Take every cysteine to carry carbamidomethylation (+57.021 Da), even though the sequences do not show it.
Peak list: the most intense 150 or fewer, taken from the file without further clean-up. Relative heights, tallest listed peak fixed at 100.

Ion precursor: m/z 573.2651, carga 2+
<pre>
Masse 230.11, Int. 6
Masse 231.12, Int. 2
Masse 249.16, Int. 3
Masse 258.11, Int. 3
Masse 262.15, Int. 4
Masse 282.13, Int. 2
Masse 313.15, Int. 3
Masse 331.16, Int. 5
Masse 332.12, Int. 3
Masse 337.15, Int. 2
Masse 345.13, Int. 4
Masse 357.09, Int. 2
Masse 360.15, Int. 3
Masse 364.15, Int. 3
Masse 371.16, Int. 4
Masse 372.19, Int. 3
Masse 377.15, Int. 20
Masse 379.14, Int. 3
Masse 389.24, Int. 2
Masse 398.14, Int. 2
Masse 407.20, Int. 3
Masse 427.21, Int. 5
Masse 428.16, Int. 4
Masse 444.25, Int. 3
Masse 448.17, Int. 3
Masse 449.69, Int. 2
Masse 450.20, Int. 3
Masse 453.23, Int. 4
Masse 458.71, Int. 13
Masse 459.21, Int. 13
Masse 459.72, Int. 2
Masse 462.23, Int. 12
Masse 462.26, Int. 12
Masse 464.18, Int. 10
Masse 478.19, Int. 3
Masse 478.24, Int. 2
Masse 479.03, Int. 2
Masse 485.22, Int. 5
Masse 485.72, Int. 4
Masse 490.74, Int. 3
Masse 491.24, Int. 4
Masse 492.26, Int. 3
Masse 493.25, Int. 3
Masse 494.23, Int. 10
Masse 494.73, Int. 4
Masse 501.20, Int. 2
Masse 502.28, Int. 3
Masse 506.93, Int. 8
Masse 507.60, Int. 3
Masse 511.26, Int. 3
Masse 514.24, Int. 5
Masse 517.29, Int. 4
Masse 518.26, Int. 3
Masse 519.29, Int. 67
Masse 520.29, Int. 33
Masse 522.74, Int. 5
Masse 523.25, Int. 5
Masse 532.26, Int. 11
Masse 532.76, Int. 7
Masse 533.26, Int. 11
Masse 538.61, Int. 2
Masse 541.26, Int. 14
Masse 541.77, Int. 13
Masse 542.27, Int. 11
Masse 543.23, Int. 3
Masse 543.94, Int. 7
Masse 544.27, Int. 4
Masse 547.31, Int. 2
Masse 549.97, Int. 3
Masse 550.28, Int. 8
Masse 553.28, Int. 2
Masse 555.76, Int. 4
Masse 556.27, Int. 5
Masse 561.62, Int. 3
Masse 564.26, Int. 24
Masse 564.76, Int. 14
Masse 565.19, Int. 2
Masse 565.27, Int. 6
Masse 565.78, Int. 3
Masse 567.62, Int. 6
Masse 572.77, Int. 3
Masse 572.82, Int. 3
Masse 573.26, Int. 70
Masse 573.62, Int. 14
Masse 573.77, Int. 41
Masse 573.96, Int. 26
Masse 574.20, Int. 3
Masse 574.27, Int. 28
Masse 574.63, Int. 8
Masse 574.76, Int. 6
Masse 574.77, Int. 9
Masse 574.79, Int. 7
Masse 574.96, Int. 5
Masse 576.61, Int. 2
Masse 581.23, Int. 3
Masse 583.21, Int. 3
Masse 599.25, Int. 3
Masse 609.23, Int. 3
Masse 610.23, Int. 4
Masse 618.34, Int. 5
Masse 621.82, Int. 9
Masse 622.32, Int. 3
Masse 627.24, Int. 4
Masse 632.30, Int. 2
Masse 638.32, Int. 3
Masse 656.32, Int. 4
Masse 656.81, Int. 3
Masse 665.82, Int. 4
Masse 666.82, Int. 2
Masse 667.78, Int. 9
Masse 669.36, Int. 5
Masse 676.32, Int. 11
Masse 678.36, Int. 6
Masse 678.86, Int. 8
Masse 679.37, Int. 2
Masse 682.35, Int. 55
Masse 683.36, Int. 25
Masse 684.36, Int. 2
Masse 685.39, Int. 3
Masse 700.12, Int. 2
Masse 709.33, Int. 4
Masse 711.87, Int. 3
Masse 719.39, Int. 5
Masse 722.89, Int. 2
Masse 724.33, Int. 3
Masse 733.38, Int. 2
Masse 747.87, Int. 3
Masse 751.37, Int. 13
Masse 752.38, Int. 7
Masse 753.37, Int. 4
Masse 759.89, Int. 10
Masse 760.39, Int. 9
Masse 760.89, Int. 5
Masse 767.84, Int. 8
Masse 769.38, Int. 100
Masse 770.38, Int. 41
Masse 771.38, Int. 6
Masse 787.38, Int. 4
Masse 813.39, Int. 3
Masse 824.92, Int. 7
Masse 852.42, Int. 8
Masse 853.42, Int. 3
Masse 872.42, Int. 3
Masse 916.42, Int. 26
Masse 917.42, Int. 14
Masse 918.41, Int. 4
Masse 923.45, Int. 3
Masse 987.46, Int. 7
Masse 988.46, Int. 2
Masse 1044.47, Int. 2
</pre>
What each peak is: 262.15 y2 +SR, 462.26 y4 +SI, 519.29 y5 +G, 682.35 y6 +Y, 769.38 y7 +S, 916.42 y8 +M[+15.9949], 458.71 y8++, 987.46 y9 +A, 494.23 y9++, 1044.47 y10 +G, 522.74 y10++, 230.11 b3 +TGA, 377.15 b4 +M[+15.9949], 464.18 b5 +S, 627.24 b6 +Y, 444.25 y4-H2O, 751.37 y7-H2O, 852.42 y8-CH4SO, 450.20 y8-NH3++, 462.23 y9-CH4SO++, 490.74 y10-CH4SO++, 313.15 b4-CH4SO, 609.23 b6-H2O, 599.25 a6, 541.26 p-CH4SO++, 564.26 p-H2O++, 573.26 p++, 231.12 b3 M+1, 459.21 y8++ M+1, 459.72 y8++ M+2, 494.73 y9++ M+1, 520.29 y5 M+1, 541.77 p-CH4SO++ M+1, 542.27 p-CH4SO++ M+2, 564.76 p-H2O++ M+1, 573.77 p++ M+1, 574.27 p++ M+2, 574.77 p++ M+3, 683.36 y6 M+1, 684.36 y6 M+2, 752.38 y7-H2O M+1, 753.37 y7-H2O M+2, 770.38 y7 M+1, 771.38 y7 M+2, 917.42 y8 M+1, 988.46 y9 M+1
Top candidate: TGAM[+15.9949]SYGSISR
Conf.: 99%
Close rivals: none
Elemental formula: C46H76N14O18S
Calculated monoisotopic mass: 1144.5183 Da
Matched intensity: 62%
Backbone bonds with an ion: 8 of 10
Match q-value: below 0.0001

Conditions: The sample was sourced from Flavobacterium sp. F52. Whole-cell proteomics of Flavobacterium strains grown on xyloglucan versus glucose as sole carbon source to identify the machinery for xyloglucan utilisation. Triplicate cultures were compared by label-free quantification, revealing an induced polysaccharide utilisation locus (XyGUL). Conditions of this sample: material: whole cells; medium: minimal A medium with glucose. The protein sample was treated with trypsin for digestion. The experiment used Orbitrap Fusion as its mass spectrometer.